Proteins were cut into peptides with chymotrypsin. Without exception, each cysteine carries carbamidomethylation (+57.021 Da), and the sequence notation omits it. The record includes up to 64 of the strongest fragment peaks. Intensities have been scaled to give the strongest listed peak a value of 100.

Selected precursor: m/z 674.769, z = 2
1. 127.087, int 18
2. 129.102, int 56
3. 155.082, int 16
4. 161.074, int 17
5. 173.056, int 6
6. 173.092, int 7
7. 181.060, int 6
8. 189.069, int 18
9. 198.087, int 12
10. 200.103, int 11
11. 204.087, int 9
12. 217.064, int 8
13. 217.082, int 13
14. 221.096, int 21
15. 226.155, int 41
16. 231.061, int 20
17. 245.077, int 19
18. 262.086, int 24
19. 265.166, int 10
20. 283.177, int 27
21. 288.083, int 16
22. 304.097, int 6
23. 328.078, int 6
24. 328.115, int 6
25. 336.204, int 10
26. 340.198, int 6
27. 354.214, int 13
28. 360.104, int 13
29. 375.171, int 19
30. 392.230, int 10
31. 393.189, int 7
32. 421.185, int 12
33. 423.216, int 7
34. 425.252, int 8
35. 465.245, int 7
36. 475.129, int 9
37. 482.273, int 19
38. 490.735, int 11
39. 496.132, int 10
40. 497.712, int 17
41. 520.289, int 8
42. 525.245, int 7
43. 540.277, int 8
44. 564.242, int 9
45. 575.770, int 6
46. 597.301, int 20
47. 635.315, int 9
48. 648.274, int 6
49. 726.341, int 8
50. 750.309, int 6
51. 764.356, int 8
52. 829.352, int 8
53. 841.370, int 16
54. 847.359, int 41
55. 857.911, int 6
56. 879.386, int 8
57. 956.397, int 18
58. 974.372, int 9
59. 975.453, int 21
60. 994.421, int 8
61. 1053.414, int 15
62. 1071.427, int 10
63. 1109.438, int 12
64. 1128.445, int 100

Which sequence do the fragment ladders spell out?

For precursor m/z 674.769 and charge 2+: neutral mass 1347.523 Da.

b series, N-terminal end first, starting from the mass of a proton (1.007):
b2 155.082: +154.075 = a gap that may be G + P (this step gives no order)
b3 283.177: +128.095 = K
b4 354.214: +71.037 = A
b5 482.273: +128.059 = Q
b6 597.301: +115.028 = D
b7 726.341: +129.040 = E
b8 841.370: +115.029 = D
b9 956.397: +115.027 = D
b10 1071.427: +115.030 = D
b11 1128.445: +57.018 = G
Taking water and the last b ion from MH+ leaves 202.08 = a gap that may be A + M, or D + S (this step gives no order)

Putting the steps together: <154.075>KAQDEDDDG<202.08>. This is not a full sequence.

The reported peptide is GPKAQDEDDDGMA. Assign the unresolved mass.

Gap 154.075 -> GP (154.074)
Gap 202.08 -> MA (202.078)
The whole peptide comes to 1347.525 Da, against 1347.523 measured.

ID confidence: 99%
Explained peaks: {"221.096": "y2", "155.082": "b2", "283.177": "b3", "354.214": "b4", "482.273": "b5", "597.301": "b6", "726.341": "b7", "841.370": "b8", "421.185": "b8²⁺", "956.397": "b9", "1071.427": "b10", "1128.445": "b11", "265.166": "b3-H2O", "336.204": "b4-H2O", "465.245": "b5-NH3", "1053.414": "b10-H2O", "127.087": "a2", "288.083": "int(DDG)", "304.097": "int(DGM)", "360.104": "int(DED)", "425.252": "int(PKAQ)", "475.129": "int(DEDD)", "540.277": "int(PKAQD)"}